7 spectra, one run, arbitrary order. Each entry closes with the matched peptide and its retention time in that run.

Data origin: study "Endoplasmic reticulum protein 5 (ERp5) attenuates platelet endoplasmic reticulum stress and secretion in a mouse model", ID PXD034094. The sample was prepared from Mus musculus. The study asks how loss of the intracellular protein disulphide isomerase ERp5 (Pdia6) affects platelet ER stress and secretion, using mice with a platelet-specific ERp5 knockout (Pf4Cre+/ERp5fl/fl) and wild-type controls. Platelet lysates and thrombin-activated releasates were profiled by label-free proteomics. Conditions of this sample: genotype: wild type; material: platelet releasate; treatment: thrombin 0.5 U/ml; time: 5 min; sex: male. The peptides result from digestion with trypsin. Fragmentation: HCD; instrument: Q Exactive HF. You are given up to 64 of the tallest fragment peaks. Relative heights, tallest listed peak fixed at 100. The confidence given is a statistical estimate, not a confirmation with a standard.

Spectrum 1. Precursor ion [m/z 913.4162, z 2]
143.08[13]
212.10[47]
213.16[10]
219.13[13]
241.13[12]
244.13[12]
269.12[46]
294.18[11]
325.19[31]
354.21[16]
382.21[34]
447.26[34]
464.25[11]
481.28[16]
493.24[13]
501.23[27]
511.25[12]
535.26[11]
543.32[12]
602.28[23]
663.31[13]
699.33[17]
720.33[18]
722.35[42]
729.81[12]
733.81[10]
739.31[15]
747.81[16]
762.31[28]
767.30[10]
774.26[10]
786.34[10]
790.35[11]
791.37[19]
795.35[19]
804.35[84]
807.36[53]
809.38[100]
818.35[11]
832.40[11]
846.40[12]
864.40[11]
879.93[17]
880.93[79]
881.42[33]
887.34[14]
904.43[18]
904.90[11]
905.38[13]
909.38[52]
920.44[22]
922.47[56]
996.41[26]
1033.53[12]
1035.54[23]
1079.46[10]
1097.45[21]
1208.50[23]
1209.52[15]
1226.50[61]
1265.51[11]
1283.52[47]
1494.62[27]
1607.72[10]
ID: AADKDTC[Carbamidomethyl]FSTEGPNLVT, almost certain
Annotated peaks:
mz,ion
219.13,y2+
543.32,y5+
143.08,b2+
501.23,b5+
602.28,b6+
762.31,b7+
909.38,b8+
996.41,b9+
1097.45,b10+
1226.50,b11+
1283.52,b12+
1494.62,b14+
747.81,b14++
1607.72,b15+
804.35,b15++
1079.46,b10-H2O+
1208.50,b11-H2O+
1265.51,b12-H2O+
739.31,b14-NH3++
795.35,b15-H2O++
904.90,precursor-NH3++
269.12,internal-GPN
325.19,internal-PNL
382.21,internal-GPNL
Eluted at 48.6 min

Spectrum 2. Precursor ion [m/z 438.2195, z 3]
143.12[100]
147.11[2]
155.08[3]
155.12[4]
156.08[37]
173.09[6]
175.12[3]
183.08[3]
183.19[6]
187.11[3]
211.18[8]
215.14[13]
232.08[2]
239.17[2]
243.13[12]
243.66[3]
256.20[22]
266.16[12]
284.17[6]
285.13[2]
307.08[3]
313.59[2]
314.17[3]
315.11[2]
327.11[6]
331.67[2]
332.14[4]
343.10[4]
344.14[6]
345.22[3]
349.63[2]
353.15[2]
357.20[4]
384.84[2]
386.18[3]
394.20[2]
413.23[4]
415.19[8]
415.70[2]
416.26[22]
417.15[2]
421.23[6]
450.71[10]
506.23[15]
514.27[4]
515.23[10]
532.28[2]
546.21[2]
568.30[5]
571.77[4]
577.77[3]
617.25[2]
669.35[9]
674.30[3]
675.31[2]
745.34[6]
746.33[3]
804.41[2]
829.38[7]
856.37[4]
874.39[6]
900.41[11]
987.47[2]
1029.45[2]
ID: [Carbamidomethyl]-LLEAC[Carbamidomethyl]TFHKH, highly likely
Annotated peaks:
mz,ion
156.08,y1+
284.17,y2+
421.23,y3+
568.30,y4+
669.35,y5+
829.38,y6+
415.19,y6++
900.41,y7+
450.71,y7++
1029.45,y8+
515.23,y8++
571.77,y9++
413.23,b3+
745.34,b6+
266.16,y2-H2O+
506.23,y8-H2O++
143.12,a1+
256.20,a2+
215.14,internal-LE-CO
232.08,internal-AC[Carbamidomethyl]
243.13,internal-LE
285.13,internal-FH
314.17,internal-LEA
386.18,internal-TFH
514.27,internal-TFHK
546.21,internal-C[Carbamidomethyl]TFH
Eluted at 34.4 min

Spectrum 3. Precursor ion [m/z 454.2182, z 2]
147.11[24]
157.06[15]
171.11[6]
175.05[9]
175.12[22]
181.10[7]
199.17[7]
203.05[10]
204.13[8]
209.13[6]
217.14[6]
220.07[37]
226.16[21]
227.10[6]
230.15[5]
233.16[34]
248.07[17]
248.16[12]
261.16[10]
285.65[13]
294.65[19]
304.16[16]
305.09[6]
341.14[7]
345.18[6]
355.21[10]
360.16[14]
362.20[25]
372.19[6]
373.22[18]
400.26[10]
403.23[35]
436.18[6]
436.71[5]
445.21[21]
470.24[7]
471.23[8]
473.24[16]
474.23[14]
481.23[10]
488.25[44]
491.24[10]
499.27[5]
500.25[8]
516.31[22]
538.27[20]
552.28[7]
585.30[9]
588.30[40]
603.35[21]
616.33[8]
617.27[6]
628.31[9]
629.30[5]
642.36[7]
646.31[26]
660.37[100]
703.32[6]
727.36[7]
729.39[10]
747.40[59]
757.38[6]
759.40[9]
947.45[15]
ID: C[Carbamidomethyl]SGSLVER, almost certain
Annotated peaks:
mz,ion
175.12,y1+
304.16,y2+
403.23,y3+
516.31,y4+
603.35,y5+
660.37,y6+
747.40,y7+
248.07,b2+
305.09,b3+
642.36,y6-H2O+
729.39,y7-H2O+
220.07,a2+
445.21,precursor-H2O++
345.18,internal-SGSL
Eluted at 25.2 min

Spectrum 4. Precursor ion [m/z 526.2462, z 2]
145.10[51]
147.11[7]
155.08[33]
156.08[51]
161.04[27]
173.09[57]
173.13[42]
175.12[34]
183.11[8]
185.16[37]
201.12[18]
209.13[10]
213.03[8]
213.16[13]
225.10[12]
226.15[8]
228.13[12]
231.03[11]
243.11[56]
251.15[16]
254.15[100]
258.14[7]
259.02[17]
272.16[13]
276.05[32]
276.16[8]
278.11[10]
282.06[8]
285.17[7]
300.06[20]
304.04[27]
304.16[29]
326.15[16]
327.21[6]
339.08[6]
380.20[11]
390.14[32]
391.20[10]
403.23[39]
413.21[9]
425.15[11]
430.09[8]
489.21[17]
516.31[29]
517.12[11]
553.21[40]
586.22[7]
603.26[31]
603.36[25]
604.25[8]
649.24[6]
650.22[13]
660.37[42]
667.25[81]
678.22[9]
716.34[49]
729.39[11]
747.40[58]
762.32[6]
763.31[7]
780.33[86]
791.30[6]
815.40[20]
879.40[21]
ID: ATVLNYM[Oxidation]SH, almost certain
Annotated peaks:
mz,ion
156.08,y1+
243.11,y2+
390.14,y3+
553.21,y4+
667.25,y5+
780.33,y6+
879.40,y7+
173.09,b2+
272.16,b3+
225.10,y2-H2O+
326.15,y3-CH4SO+
489.21,y4-CH4SO+
603.26,y5-CH4SO+
649.24,y5-H2O+
650.22,y5-NH3+
716.34,y6-CH4SO+
762.32,y6-H2O+
763.31,y6-NH3+
815.40,y7-CH4SO+
155.08,b2-H2O+
254.15,b3-H2O+
145.10,a2+
173.13,internal-TV-CO
183.11,internal-TV-H2O
185.16,internal-VL-CO
201.12,internal-TV
213.16,internal-VL
228.13,internal-LN
278.11,internal-NY
425.15,internal-NYM[Oxidation]
Eluted at 37.0 min

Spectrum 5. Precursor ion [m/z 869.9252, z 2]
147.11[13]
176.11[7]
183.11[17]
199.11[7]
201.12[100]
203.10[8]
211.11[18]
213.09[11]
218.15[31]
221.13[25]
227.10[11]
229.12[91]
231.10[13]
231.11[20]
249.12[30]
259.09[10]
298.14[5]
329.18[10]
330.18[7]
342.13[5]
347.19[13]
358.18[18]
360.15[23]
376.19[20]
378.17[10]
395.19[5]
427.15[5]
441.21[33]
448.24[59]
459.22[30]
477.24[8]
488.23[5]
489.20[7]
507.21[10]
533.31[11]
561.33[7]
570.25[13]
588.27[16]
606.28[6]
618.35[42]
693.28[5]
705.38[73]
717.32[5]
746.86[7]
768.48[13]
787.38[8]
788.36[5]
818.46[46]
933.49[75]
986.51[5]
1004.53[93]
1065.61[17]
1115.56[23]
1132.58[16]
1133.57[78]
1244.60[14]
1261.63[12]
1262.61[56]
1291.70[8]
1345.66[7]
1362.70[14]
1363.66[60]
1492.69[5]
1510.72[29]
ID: EVFTEQ[Deamidated]ADLSGITEAK, almost certain
Annotated peaks:
mz,ion
147.11,y1+
218.15,y2+
347.19,y3+
448.24,y4+
618.35,y6+
705.38,y7+
818.46,y8+
933.49,y9+
1004.53,y10+
1133.57,y11+
1262.61,y12+
1363.66,y13+
1510.72,y14+
229.12,b2+
376.19,b3+
477.24,b4+
606.28,b5+
329.18,y3-H2O+
986.51,y10-H2O+
1115.56,y11-H2O+
1244.60,y12-H2O+
1345.66,y13-H2O+
746.86,y14-H2O++
211.11,b2-H2O+
358.18,b3-H2O+
459.22,b4-H2O+
588.27,b5-H2O+
717.32,b6-H2O+
201.12,a2+
203.10,internal-TE-CO
213.09,internal-TE-H2O
221.13,internal-FT-CO
231.10,internal-TE
231.11,internal-FT-H2O
249.12,internal-FT
259.09,internal-EQ[Deamidated]
378.17,internal-FTE
507.21,internal-FTEQ[Deamidated]
Eluted at 55.6 min

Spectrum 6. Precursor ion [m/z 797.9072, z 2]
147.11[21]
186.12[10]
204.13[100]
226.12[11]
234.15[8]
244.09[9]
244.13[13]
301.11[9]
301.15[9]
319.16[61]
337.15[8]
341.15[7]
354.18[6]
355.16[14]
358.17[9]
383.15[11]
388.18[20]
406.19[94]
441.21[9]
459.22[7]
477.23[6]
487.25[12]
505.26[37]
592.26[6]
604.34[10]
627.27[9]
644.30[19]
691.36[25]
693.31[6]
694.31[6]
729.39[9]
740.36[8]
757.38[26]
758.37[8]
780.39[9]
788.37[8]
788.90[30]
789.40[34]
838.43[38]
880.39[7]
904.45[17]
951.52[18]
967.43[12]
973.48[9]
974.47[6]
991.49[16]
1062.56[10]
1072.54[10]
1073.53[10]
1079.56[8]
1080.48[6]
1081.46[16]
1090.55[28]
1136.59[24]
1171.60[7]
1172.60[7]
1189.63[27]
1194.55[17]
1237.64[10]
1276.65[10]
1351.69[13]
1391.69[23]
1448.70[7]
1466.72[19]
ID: KDNTGQIFSVVSN[Deamidated]GK, almost certain
Annotated peaks:
mz,ion
147.11,y1+
204.13,y2+
319.16,y3+
406.19,y4+
505.26,y5+
604.34,y6+
691.36,y7+
838.43,y8+
951.52,y9+
1136.59,y11+
1237.64,y12+
1351.69,y13+
1466.72,y14+
244.13,b2+
358.17,b3+
459.22,b4+
644.30,b6+
757.38,b7+
904.45,b8+
991.49,b9+
1090.55,b10+
1189.63,b11+
1276.65,b12+
1391.69,b13+
1448.70,b14+
186.12,y2-H2O+
301.15,y3-H2O+
388.18,y4-H2O+
487.25,y5-H2O+
226.12,b2-H2O+
341.15,b3-NH3+
441.21,b4-H2O+
627.27,b6-NH3+
740.36,b7-NH3+
973.48,b9-H2O+
974.47,b9-NH3+
1072.54,b10-H2O+
1073.53,b10-NH3+
1172.60,b11-NH3+
729.39,a7+
1062.56,a10+
788.90,precursor-H2O++
789.40,precursor-NH3++
Eluted at 46.0 min

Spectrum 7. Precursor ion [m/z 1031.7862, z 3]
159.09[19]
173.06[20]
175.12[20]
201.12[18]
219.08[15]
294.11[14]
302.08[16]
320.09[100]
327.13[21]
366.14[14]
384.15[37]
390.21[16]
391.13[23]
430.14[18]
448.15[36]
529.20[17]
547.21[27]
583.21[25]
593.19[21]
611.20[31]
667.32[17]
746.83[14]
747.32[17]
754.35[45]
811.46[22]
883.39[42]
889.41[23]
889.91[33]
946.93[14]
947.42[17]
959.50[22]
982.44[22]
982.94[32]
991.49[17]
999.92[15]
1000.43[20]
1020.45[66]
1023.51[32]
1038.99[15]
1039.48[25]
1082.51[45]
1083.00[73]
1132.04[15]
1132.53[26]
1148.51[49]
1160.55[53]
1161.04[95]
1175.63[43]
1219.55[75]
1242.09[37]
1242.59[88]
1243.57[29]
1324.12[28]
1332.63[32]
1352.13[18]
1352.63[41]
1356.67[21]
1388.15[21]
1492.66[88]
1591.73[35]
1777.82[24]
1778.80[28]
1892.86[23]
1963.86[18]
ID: N[Deamidated]GM[Oxidation]AGYYGVSLADWVC[Carbamidomethyl]LAQHESNYNTR, almost certain
Annotated peaks:
mz,ion
175.12,y1+
390.21,y3+
667.32,y5+
754.35,y6+
883.39,y7+
1020.45,y8+
1148.51,y9+
1219.55,y10+
1332.63,y11+
1492.66,y12+
746.83,y12++
1591.73,y13+
1777.82,y14+
889.41,y14++
1892.86,y15+
946.93,y15++
1963.86,y16+
982.44,y16++
1038.99,y17++
1082.51,y18++
1132.04,y19++
1160.55,y20++
1242.09,y21++
1352.13,y23++
173.06,b2+
320.09,b3+
391.13,b4+
448.15,b5+
611.20,b6+
302.08,b3-H2O+
327.13,b4-CH4SO+
384.15,b5-CH4SO+
430.14,b5-H2O+
547.21,b6-CH4SO+
593.19,b6-H2O+
201.12,internal-SL
219.08,internal-M[Oxidation]A
159.09,immonium W
889.91,y14++ isotope
982.94,y16++ isotope
1039.48,y17++ isotope
1161.04,y20++ isotope
1242.59,y21++ isotope
1352.63,y23++ isotope
Eluted at 63.3 min